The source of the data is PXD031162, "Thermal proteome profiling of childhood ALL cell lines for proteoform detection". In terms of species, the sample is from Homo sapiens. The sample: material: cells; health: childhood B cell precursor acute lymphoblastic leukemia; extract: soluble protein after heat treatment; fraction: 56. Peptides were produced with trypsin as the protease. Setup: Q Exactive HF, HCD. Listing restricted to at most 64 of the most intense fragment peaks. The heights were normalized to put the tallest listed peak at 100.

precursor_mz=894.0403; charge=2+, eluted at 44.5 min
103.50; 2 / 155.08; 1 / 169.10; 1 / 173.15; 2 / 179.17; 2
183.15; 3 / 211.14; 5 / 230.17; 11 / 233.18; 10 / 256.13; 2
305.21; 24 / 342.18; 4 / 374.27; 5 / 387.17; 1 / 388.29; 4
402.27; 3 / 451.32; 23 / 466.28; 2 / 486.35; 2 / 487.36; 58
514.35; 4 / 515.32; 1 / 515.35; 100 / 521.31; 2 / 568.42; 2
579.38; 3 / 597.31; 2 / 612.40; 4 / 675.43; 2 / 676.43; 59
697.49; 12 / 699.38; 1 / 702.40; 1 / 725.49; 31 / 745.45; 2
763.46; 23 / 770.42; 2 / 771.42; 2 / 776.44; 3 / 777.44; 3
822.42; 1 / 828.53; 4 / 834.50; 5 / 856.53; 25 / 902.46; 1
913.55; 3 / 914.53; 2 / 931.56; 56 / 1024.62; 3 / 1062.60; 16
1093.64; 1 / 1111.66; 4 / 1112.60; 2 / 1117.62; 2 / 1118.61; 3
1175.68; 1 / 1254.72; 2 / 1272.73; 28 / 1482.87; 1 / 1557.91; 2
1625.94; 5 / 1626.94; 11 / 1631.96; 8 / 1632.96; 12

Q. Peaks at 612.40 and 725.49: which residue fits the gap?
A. It works out to 113.09, which fits leucine or isoleucine (L/I) (residue mass 113.08).

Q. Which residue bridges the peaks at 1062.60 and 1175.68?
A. The step is 113.08; leucine or isoleucine (L/I) has residue mass 113.08 and matches it.

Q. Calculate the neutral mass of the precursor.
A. From (m/z − 1.00728) × 2 we get 1786.066 Da.

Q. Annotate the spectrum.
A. y1 (451.32) | y2 (579.38) | y3 (676.43) | y4 (763.46) | y5 (834.50) | y6 (931.56) | y6^2 (466.28) | y7 (1062.60) | y8 (1175.68) | y9 (1272.73) | b1 (402.27) | b2 (515.35) | b3 (612.40) | b4 (725.49) | b5 (856.53) | b7 (1024.62) | b8 (1111.66) | y4-18 (745.45) | y6-18 (913.55) | y6-17 (914.53) | y9-18 (1254.72) | b8-18 (1093.64) | a1 (374.27) | a2 (487.36) | a4 (697.49) | a5 (828.53) | int. PA (169.10) | int. IP-28 (183.15) | int. IP (211.14) | int. PAS (256.13) | int. PIM (342.18) | int. MPAS (387.17) | int. PIMPAS (597.31) | cleaved tag (305.21)

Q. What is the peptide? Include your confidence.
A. [TMTpro]-PIPIMPASPQK[TMTpro]
Confidence: 99%
Runners-up: n/a

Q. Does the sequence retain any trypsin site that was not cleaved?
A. It has none.

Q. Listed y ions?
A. y1, y2, y3, y4, y5, y6, y7, y8 and y9.

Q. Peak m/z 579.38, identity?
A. m/z 579.38 = y2; the last 2 residues (QK), charge 1+.

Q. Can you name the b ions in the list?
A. b1, b2, b3, b4, b5, b7 and b8.